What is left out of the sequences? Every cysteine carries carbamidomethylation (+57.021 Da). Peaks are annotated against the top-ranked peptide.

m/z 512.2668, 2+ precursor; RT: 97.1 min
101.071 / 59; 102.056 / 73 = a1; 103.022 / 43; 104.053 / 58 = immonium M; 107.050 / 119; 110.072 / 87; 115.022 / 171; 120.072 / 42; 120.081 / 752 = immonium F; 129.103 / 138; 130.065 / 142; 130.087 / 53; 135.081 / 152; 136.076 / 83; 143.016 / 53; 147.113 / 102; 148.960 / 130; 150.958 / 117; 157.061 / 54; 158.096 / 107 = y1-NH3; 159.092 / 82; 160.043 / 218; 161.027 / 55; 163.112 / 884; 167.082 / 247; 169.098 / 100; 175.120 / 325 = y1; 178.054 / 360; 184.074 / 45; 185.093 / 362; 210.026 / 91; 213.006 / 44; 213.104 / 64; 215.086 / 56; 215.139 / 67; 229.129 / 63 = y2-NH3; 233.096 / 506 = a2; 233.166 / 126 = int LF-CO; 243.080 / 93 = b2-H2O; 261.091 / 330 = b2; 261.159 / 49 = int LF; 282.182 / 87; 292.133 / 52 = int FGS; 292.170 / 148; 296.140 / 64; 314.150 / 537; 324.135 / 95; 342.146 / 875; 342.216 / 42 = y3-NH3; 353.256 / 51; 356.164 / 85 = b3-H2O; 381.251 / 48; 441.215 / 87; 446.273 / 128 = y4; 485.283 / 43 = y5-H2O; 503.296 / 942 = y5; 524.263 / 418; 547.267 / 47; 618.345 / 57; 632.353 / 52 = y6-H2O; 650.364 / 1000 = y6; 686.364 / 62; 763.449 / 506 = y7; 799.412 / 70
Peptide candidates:
* EMLFGSLAR 0.99
Mods: none; Elemental formula: C45H74N12O13S; Intensity explained: 44%; Backbone bonds with an ion: 5 of 8; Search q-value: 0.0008; Observed mass: 1022.519 Da

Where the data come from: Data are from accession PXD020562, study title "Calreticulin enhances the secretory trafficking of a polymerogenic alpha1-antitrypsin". The biological source of the sample is Homo sapiens. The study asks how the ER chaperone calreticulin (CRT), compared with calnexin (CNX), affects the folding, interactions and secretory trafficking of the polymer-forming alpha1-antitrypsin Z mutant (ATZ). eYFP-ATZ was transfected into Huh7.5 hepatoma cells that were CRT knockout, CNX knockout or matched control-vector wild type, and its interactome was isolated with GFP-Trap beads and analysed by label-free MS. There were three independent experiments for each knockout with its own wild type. Experimental condition: strain: Huh7.5; material: hepatoma cells; treatment: transfected with eYFP-ATZ; extract: GFP-Trap pull-down of eYFP-ATZ. Enzyme used for proteolysis: trypsin. Acquired with HCD fragmentation.